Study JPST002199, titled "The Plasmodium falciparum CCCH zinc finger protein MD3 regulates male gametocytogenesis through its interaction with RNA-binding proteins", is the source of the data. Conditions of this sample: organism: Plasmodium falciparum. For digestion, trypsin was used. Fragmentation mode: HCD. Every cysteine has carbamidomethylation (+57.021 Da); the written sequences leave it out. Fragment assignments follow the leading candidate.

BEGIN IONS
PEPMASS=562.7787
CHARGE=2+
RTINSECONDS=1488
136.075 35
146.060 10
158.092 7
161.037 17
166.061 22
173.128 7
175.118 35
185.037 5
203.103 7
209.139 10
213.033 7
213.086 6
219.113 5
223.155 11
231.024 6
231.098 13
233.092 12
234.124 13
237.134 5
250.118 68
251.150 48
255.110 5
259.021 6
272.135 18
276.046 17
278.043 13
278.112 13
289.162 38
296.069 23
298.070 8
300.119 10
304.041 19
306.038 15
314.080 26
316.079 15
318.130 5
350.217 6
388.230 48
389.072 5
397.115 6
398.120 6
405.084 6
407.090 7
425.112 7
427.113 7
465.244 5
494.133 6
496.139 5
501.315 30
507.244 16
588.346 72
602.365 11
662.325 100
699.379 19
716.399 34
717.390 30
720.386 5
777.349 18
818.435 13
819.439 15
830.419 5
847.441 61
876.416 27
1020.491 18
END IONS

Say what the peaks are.
175.12 is y1 +R; 501.32 is y4 +NVI; 602.37 is y5 +T; 716.40 is y6 +N; 847.44 is y7 +M; 278.11 is b2 +NY; 158.09 is y1-NH3; 699.38 is y6-NH3; 830.42 is y7-NH3; 250.12 is a2; 136.08 is immonium Y

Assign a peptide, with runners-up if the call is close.
* NYMNTNVIR: high, 99%

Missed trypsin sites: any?
No missed sites.

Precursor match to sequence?
A theoretical m/z of 562.7795 puts the error at -1.4 ppm.

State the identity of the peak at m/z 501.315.
That peak, m/z 501.315, is y4: the last 4 residues (NVIR), charge 1+.